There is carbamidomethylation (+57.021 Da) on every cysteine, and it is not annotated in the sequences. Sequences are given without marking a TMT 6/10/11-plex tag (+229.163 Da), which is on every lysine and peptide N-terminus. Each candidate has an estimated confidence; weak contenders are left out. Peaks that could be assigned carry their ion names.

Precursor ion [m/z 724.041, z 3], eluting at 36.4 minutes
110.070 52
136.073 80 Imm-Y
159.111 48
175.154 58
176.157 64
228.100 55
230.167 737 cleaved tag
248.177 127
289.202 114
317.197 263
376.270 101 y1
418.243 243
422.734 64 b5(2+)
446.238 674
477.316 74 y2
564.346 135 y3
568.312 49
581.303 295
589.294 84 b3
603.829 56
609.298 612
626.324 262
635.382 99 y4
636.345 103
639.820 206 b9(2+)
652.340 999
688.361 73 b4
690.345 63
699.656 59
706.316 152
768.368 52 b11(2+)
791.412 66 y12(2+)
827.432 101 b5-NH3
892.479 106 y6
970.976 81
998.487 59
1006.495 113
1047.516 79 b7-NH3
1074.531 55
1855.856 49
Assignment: TEEVRYGVN[Deamidated]EQASTK, probability 95%
Mods: deamidation on N9; Elemental formula: C87[13C]8H154N22[15N]2O33; Theoretical neutral mass: 2169.1319 Da; Matched intensity: 30%; Bonds covered: 8 of 14; Protein: Rho GTPase-activating protein 21 (Arhgap21, Q6DFV3)

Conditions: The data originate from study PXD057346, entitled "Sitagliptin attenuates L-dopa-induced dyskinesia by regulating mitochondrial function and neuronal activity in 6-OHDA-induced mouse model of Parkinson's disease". Species: Mus musculus. Sample details: run type: fraction series; material: striatum; mixed conditions: vehicle + L-dopa and sitagliptin + L-dopa; fraction: fraction 01. The digestion used trypsin. Tandem mass spectra were obtained on Orbitrap Exploris 240 by means of HCD fragmentation.